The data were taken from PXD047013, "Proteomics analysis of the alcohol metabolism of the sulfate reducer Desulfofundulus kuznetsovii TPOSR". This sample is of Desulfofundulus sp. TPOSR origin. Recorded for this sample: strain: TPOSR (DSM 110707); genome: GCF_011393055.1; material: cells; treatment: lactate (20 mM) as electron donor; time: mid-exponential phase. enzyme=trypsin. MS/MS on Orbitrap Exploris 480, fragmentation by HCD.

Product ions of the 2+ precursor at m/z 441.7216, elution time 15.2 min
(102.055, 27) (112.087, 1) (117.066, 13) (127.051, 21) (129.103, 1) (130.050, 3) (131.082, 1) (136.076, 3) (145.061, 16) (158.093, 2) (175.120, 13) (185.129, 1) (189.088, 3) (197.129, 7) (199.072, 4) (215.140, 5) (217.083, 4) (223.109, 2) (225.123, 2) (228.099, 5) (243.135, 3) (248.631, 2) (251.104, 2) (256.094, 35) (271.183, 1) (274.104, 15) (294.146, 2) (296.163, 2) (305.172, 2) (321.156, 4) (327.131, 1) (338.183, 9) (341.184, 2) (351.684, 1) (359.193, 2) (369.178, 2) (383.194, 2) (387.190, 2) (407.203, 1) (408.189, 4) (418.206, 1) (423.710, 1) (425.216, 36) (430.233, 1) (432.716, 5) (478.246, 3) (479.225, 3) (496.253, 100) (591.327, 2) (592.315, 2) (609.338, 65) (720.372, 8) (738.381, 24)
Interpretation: GSELASYR (high, 99%)
Mass error: +4.9 ppm
Share of listed intensity explained: 94%
Bonds covered: 6 of 7
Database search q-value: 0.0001
Protein match: Putative adenylylsulfate reductase-associated electron transfer protein QmoB (SAMN02745219_03060, A0A1M6L585)
Protein positions: 676-683
Precursor neutral mass: 881.429 Da
Residues whose order the peaks leave open: G1-S2
Marked peaks:
m/z 102.055: Imm-E
m/z 112.087: Imm-R-NH3
m/z 117.066: a2
m/z 127.051: b2-H2O
m/z 136.076: Imm-Y
m/z 145.061: b2
m/z 158.093: y1-NH3
m/z 175.120: y1
m/z 185.129: int LA
m/z 189.088: int SE-CO
m/z 199.072: int SE-H2O
m/z 215.140: int EL-CO
m/z 217.083: int SE
m/z 223.109: int SY-CO
m/z 225.123: int EL-H2O
m/z 243.135: int EL
m/z 248.631: y4(2+)
m/z 251.104: int SY
m/z 256.094: b3-H2O
m/z 274.104: b3
m/z 296.163: y5-H2O(2+)
m/z 305.172: y5(2+)
m/z 321.156: y2-NH3
m/z 338.183: y2
m/z 359.193: a4
m/z 369.178: b4-H2O
m/z 387.190: b4
m/z 407.203: y3-H2O
m/z 408.189: y3-NH3
m/z 425.216: y3
m/z 432.716: prec-H2O(2+)
m/z 478.246: y4-H2O
m/z 479.225: y4-NH3
m/z 496.253: y4
m/z 591.327: y5-H2O
m/z 592.315: y5-NH3
m/z 609.338: y5
m/z 720.372: y6-H2O
m/z 738.381: y6